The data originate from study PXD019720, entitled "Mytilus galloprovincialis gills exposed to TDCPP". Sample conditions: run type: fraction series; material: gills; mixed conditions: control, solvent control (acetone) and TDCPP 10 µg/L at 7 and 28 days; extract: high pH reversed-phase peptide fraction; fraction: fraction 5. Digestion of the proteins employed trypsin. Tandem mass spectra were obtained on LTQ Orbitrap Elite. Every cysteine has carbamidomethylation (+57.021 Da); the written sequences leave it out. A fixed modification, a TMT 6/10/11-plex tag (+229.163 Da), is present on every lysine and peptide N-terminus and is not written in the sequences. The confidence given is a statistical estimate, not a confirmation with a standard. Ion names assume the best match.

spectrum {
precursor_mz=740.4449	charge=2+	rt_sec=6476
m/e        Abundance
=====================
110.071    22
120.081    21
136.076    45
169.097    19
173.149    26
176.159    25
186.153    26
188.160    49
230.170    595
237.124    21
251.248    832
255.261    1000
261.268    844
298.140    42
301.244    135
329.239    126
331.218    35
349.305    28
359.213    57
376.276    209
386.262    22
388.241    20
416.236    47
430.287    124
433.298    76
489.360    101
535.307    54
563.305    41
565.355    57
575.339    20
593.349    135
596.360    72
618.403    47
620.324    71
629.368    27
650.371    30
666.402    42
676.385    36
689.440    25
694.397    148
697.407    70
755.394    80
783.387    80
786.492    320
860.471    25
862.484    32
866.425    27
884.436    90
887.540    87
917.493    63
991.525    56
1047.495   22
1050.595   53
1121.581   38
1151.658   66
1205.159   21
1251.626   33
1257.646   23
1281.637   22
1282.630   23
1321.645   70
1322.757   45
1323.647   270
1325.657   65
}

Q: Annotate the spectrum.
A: 376.28 = y1, 489.36 = y2, 618.40 = y3, 689.44 = y4, 786.49 = y5, 887.54 = y6, 1050.60 = y7, 1151.66 = y8, 329.24 = b1, 430.29 = b2, 593.35 = b3, 694.40 = b4, 862.48 = b6, 991.53 = b7, 575.34 = b3-H2O, 676.39 = b4-H2O, 301.24 = a1, 565.36 = a3, 666.40 = a4, 298.14 = internal PAE, 136.08 = Imm-Y, 230.17 = cleaved tag

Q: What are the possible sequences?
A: VTYTPAEIK
Certainty: confident

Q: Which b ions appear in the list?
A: b1, b2, b3, b4, b6 and b7.